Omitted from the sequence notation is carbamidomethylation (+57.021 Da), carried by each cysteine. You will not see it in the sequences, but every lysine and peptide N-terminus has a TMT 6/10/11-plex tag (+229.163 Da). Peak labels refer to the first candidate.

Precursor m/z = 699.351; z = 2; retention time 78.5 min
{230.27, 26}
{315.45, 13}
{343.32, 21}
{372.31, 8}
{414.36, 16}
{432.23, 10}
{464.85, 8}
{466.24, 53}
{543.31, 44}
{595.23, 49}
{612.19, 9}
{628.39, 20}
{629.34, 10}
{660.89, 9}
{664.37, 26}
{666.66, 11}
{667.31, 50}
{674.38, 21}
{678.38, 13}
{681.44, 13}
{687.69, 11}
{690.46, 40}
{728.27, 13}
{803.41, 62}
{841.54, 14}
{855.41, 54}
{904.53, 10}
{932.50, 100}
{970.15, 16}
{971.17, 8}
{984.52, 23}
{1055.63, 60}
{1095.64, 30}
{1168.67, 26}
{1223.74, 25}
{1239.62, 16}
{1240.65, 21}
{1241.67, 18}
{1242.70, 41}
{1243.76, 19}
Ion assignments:
466.24  y3 +YQR
595.23  y4 +Q[Deamidated]
855.41  y6 +ME
984.52  y7 +E
1055.63  y8 +A
343.32  b1 +L
414.36  b2 +A
543.31  b3 +E
674.38  b4 +M
803.41  b5 +E
932.50  b6 +Q[Deamidated]
1095.64  b7 +Y
1223.74  b8 +Q
315.45  a1
904.53  a6
690.46  p-H2O^2
Match: LAEMEQ[Deamidated]YQR
Certainty: firm
Other candidates: -
Calculated mass: 1396.6860 Da | Share of listed intensity explained: 60% | Backbone bonds with an ion: 8 of 8 | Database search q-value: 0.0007 | From protein: Carbamate kinase (PAPYR_6208, A0ABQ8UFR7) | Location: 262-270 | Taxon: Paratrimastix pyriformis

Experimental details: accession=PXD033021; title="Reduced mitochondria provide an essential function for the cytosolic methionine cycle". The analysed material came from Paratrimastix pyriformis. The digesting enzyme was trypsin. Instrument: Orbitrap Fusion (fragmentation by CID). Expect fragment mass errors of up to 0.5 m/z.